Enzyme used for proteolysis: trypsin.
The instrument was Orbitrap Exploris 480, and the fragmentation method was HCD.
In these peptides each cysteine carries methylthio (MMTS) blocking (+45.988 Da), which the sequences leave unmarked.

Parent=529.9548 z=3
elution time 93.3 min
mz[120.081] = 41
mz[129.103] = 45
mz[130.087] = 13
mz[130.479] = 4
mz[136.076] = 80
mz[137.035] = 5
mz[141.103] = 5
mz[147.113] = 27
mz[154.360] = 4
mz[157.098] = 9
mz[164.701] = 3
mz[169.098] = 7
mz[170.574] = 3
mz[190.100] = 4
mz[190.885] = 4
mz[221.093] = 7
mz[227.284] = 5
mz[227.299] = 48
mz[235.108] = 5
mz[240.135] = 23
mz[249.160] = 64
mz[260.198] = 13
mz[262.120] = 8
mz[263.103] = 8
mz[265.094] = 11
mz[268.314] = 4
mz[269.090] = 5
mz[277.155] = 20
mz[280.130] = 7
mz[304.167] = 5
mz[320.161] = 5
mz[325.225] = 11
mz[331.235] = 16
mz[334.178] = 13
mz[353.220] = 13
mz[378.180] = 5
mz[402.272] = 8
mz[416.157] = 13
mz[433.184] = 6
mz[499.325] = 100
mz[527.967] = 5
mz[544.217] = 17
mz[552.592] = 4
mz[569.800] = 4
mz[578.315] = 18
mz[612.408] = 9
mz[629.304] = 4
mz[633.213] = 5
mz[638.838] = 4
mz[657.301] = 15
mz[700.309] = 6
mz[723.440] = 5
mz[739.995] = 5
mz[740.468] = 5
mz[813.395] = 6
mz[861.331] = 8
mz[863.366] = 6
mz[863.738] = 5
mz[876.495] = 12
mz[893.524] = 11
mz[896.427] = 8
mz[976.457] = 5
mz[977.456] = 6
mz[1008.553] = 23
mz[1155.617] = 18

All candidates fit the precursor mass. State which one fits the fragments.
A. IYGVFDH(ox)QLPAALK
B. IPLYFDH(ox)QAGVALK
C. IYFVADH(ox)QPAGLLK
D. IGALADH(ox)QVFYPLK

Which one? A, IYGVFDH(ox)QLPAALK. A count of matched b and y ions gives 14 for A, 3 for B, 3 for C and 2 for D.

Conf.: 90%
Matched peaks: 499.325 -> y5, 136.076 -> immonium Y, 249.160 -> a2, 129.103 -> y1-H2O, 120.081 -> immonium F, 147.113 -> y1, 240.135 -> internal-PAA, 1008.553 -> y9, 277.155 -> b2, 578.315 -> y10(2+), 1155.617 -> y10, 544.217 -> internal-FDH(ox)Q, 331.235 -> y3, 130.087 -> y1-NH3, 353.220 -> internal-LPAA, 334.178 -> b3, 260.198 -> y2, 416.157 -> internal-FDH(ox), 876.495 -> y8-NH3, 893.524 -> y8, 157.098 -> internal-GV, 612.408 -> y6, 263.103 -> internal-FD, 402.272 -> y4, 221.093 -> internal-YG, 169.098 -> internal-PA, 740.468 -> y7, 235.108 -> internal-FD-CO, 141.103 -> internal-PA-CO, 723.440 -> y7-NH3, 269.090 -> internal-DH(ox), 304.167 -> internal-GVF, 320.161 -> internal-YGV, 976.457 -> b8, 569.800 -> y10-NH3(2+)